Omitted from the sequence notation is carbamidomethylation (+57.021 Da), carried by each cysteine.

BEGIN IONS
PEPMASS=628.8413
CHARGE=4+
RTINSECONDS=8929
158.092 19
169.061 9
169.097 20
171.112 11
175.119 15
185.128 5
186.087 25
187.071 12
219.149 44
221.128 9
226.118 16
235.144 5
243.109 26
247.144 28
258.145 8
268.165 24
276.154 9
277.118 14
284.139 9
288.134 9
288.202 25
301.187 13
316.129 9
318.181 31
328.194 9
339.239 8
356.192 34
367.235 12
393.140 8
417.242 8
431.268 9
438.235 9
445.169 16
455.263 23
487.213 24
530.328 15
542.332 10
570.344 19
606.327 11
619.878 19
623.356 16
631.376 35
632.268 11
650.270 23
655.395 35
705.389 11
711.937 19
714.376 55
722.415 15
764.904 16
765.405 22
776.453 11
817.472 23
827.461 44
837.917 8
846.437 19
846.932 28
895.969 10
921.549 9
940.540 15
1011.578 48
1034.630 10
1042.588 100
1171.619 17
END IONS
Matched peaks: 175.119 = y1 +R; 288.202 = y2 +L; 417.242 = y3 +E; 530.328 = y4 +L; 631.376 = y5 +T; 817.472 = y7 +SV; 1042.588 = y9 +PQ; 1171.619 = y10 +E; 764.904 = y14++; 846.437 = y15++ +Y; 895.969 = y16++ +V; 186.087 = b2 +NA; 243.109 = b3 +G; 356.192 = b4 +L; 455.263 = b5 +V; 623.356 = b7 +PA; 722.415 = b8 +V; 837.917 = y15-NH3++; 169.061 = b2-NH3; 438.235 = b5-NH3; 606.327 = b7-NH3; 705.389 = b8-NH3; 158.092 = a2; 268.165 = internal VPA; 367.235 = internal GLVP; 393.140 = internal YGGD; 765.405 = y14++ 13C; 846.932 = y15++ 13C
Plausible peptides:
- NAGLVPAVVYGGDKEPQSVTLELR (prob. 0.99)
Mods: none; Elemental formula: C111H182N30O36; Precursor error: +1.1 ppm; Intensity explained: 47%; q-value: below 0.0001; Source protein: Large ribosomal subunit protein bL25 (rplY, Q9HVC4); Precursor neutral mass: 2511.336 Da; Residues the ladder does not order: N1-A2, P6-A7, G11-K14, P16-Q17, S18-V19
Probably co-isolated: FVALLGDLQGPK [z=2] - 247.144 = b2; 301.187 = y3; 318.181 = b3; 431.268 = b4; 542.332 = y5; 714.376 = y7; 827.461 = y8; 940.540 = y9; 1011.578 = y10

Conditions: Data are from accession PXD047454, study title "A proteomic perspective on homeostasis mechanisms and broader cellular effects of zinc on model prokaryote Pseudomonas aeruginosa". The sample was obtained from Pseudomonas aeruginosa PAO1. The sample: material: cells; medium: M9 minimal medium; time: 16 h (mid-log phase). Cleavage enzyme: trypsin. Data acquired on Q Exactive.